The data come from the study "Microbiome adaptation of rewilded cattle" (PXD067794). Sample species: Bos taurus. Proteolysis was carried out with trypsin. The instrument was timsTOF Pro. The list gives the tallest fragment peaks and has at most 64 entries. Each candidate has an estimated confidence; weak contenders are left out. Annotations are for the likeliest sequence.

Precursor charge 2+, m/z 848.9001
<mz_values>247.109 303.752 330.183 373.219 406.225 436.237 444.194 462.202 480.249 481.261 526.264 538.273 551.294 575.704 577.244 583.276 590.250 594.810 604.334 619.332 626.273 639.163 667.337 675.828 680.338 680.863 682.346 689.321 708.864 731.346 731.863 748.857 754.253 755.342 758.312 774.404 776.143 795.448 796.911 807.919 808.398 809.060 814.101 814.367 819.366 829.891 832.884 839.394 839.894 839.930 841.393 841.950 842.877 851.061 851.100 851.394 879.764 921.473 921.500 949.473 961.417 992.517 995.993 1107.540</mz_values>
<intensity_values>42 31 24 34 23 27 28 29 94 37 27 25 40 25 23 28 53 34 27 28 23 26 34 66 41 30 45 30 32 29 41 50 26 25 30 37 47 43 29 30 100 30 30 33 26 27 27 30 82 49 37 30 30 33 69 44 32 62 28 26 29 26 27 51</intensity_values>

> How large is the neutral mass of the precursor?
Using (m/z − 1.00728) × 2, the mass is 1695.786 Da.

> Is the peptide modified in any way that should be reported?
The answer is no.

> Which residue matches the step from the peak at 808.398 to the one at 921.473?
Spacing 113.075 -> leucine or isoleucine (L/I), residue mass 113.084.

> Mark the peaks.
y4 480.249; y5 551.294; y6 680.338; y7 808.398; y8 921.473; y9 992.517; y10 1107.540; y13++ 748.857; b4 462.202; b5 590.250; b4-H2O 444.194; b7-H2O 758.312; precursor-H2O++ 839.894

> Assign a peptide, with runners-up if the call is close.
EAFNQDALQEAGTFR 99%

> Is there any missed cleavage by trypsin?
Zero missed sites.

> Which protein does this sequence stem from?
E3 ubiquitin-protein ligase RNF213 (LOC509283, G3N0D1), residues 3414 to 3428.